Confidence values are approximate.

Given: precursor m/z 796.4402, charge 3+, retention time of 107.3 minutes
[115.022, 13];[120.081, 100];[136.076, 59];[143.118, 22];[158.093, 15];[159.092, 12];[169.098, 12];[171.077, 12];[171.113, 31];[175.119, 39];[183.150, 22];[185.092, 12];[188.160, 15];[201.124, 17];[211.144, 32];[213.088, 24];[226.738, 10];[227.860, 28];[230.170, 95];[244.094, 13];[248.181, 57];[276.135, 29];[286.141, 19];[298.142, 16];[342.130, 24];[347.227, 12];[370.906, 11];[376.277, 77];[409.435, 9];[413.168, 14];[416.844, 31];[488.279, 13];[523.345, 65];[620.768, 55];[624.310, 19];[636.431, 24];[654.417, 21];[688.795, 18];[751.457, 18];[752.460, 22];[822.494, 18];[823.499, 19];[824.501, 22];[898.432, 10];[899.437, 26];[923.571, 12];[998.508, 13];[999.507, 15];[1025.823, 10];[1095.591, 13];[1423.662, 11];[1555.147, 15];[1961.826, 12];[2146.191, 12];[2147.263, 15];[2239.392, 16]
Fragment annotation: 376.277 (y1 +K(+229.16)) | 523.345 (y2 +F) | 636.431 (y3 +L) | 751.457 (y4 +D) | 822.494 (y5 +A) | 213.088 (b2 +DP) | 342.130 (b3 +E) | 413.168 (b4 +A) | 898.432 (b8) | 185.092 (a2) | 286.141 (internal VAD) | 298.142 (internal PEA) | 120.081 (imm F) | 230.170 (intact tag) | 823.499 (y5 M+1)
Best match: DPEAPIFQVADIGIVADLFK(+229.16), 0.90
Precursor mass error: +0.0 ppm | Matched intensity: 39% | Protein match: LD07532p (wal, Q7KLW5) | Organism: Drosophila melanogaster | Neutral mass: 2386.299 Da | Order taken from the database: D1-P2, P5-Q8, V9-V15

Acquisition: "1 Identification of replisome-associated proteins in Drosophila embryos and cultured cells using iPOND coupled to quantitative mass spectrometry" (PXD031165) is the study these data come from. The sample comes from Drosophila melanogaster. The sample: extract: iPOND streptavidin pull-down of EdU-labelled nascent chromatin; multiplexed conditions: EdU pulse and thymidine chase replicates. The digest was prepared with trypsin. Note that fragmentation was by HCD.